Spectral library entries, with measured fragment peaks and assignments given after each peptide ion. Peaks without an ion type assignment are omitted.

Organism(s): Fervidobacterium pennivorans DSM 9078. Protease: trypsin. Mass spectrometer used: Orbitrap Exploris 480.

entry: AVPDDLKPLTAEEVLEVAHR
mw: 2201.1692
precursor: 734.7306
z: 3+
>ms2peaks
    143.118/999 a2
    171.113/347 b2
    175.119/437 y1
    183.149/257 internal PL-28
    185.092/82 internal PD-28
    211.144/146 internal PL
    213.087/120 internal PD
    215.139/65 internal LT
    243.135/83 internal LE
    312.180/164 y2
    328.113/530 internal PDD
    383.216/270 y3
    441.198/314 internal PDDL
    482.281/278 y4
    569.294/219 internal PDDLK
    611.324/585 y5
    678.028/168 y18^3
    678.360/241 y18^3 isotope
    724.407/724 y6
    732.396/206 y13^2
    796.438/126 b15^2
    823.476/295 y7
    952.521/268 y8
    968.017/93 y17^2
    1016.548/253 y18^2
    1081.561/187 y9
    1152.593/122 y10
    1253.640/71 y11
    1463.791/670 y13
Estimated confidence: 0.99

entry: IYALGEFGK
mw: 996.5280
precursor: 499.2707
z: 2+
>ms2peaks
    120.081/266 imm. F
    129.102/951 y1-18
    130.086/443 y1-17
    136.075/999 imm. Y
    147.113/680 y1
    187.107/63 y2-17
    204.133/132 y2
    249.160/546 a2
    277.154/207 b2
    351.202/212 y3
    537.266/218 y5
    650.349/165 y6
    721.385/487 y7
    884.456/265 y8
Estimated confidence: 0.99

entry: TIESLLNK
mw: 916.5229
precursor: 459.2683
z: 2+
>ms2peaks
    129.102/230 y1-18
    130.086/52 y1-17
    147.113/91 y1
    187.144/999 a2
    197.128/22 b2-18
    215.139/136 b2
    244.129/42 y2-17
    261.155/164 y2
    312.155/78 internal IES-18
    330.166/73 internal IES
    374.240/68 y3
    443.252/23 internal IESL
    487.324/23 y4
    574.356/77 y5
    685.387/56 y6-18
    703.397/256 y6
Estimated confidence: 0.99